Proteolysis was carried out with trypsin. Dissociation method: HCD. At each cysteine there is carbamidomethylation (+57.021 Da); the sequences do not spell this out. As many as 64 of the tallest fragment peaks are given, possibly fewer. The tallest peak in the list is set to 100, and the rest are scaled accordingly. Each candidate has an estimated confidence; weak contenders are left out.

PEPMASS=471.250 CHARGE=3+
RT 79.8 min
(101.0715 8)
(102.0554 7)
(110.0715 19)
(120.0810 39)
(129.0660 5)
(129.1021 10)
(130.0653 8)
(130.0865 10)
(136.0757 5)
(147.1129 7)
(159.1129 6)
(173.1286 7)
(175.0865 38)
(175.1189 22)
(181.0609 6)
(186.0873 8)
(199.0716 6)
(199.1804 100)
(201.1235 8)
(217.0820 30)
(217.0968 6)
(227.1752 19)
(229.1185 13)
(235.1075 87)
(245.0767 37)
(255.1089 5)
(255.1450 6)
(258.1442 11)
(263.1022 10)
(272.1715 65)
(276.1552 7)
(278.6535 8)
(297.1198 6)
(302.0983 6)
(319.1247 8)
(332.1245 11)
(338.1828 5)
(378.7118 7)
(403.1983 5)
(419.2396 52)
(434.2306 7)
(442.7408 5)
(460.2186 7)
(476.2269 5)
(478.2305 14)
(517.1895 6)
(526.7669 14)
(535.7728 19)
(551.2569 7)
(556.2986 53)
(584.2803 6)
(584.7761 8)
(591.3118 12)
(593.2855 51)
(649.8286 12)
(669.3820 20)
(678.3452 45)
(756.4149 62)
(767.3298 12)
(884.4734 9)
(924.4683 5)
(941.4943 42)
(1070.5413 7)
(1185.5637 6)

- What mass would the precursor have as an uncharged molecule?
  1410.728 Da, found by subtracting 1.00728 from the m/z and multiplying the difference by 3.

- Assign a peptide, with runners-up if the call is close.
  LLDEGQSLHFPR
Estimated confidence: 99%
Lower-ranked matches: n/a

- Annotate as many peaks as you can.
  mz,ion
175.1189,y1
272.1715,y2
419.2396,y3
556.2986,y4
278.6535,y4++
669.3820,y5
756.4149,y6
378.7118,y6++
884.4734,y7
442.7408,y7++
941.4943,y8
1070.5413,y9
535.7728,y9++
1185.5637,y10
593.2855,y10++
649.8286,y11++
227.1752,b2
255.1450,y2-NH3
434.2306,y7-NH3++
924.4683,y8-NH3
526.7669,y9-H2O++
584.2803,y10-H2O++
584.7761,y10-NH3++
199.1804,a2
173.1286,int SL-CO
186.0873,int GQ
201.1235,int SL
217.0820,int DE-CO
229.1185,int LD
245.0767,int DE
302.0983,int DEG
338.1828,int SLH
101.0715,immonium Q
102.0554,immonium E
110.0715,immonium H
120.0810,immonium F

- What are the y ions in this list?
  y1, y2, y3, y4, y5, y6, y7, y8, y9, y10 and y11.

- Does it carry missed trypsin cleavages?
  None present.